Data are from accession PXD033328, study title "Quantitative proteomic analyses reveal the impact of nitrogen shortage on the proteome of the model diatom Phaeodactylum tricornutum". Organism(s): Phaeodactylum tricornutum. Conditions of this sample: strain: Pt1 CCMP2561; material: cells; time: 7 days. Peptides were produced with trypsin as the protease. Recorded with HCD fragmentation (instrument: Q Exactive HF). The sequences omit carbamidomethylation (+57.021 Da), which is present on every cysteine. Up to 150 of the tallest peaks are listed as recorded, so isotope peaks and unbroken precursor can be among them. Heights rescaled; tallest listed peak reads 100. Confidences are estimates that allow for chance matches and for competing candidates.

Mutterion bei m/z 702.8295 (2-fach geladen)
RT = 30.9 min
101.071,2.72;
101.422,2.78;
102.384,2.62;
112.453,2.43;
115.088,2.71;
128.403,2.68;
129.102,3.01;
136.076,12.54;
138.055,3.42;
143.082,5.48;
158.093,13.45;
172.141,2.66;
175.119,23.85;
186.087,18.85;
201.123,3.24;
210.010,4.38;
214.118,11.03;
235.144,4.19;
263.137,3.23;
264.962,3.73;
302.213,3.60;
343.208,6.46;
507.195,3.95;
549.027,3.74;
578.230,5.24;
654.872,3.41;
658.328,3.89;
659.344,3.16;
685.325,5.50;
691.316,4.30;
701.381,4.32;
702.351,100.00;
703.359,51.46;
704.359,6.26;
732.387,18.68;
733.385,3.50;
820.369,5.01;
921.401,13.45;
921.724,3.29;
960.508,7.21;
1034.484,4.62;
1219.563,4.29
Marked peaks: 101.071 [Imm-Q], 158.093 [a2+], 175.119 [y1+], 186.087 [b2+], 507.195 [y4+], 578.230 [y5+], 691.316 [y6+], 820.369 [y7+], 921.401 [y8+], 1034.484 [y9+], 1219.563 [y11+]
Likeliest peptide: NAGQITELAGCDR 0.99
Molecular formula: C55H93N19O22S
Explained intensity: 25%
Taxon: Phaeodactylum tricornutum